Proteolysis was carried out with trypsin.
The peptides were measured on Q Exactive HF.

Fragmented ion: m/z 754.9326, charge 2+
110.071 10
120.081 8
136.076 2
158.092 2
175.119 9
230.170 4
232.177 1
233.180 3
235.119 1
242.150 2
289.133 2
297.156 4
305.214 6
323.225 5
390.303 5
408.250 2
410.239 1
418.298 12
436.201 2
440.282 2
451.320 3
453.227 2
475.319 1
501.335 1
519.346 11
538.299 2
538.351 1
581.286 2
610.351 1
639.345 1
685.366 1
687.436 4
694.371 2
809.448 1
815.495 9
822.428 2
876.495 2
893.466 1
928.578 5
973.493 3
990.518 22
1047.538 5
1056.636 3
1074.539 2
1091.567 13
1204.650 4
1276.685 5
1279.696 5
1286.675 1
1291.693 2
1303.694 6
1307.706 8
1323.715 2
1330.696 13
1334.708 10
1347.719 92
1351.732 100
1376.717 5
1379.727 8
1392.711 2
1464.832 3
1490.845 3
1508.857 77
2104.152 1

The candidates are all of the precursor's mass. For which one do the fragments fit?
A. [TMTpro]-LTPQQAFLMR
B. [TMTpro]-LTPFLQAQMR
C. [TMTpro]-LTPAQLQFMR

Best fit: C

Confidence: confident
Fragment matches: 120.081 [Imm-F]; 158.092 [y1-NH3]; 175.119 [y1]; 289.133 [y2-NH3]; 297.156 [internal-PAQ]; 305.214 [intact tag]; 390.303 [a1]; 410.239 [internal-PAQL]; 418.298 [b1]; 436.201 [y3-NH3]; 453.227 [y3]; 501.335 [b2-H2O]; 519.346 [b2]; 538.299 [internal-PAQLQ]; 581.286 [y4]; 685.366 [internal-PAQLQF]; 687.436 [b4]; 694.371 [y5]; 815.495 [b5]; 822.428 [y6]; 893.466 [y7]; 928.578 [b6]; 973.493 [y8-NH3]; 990.518 [y8]; 1056.636 [b7]; 1074.539 [y9-NH3]; 1091.567 [y9]; 1508.857 [parent]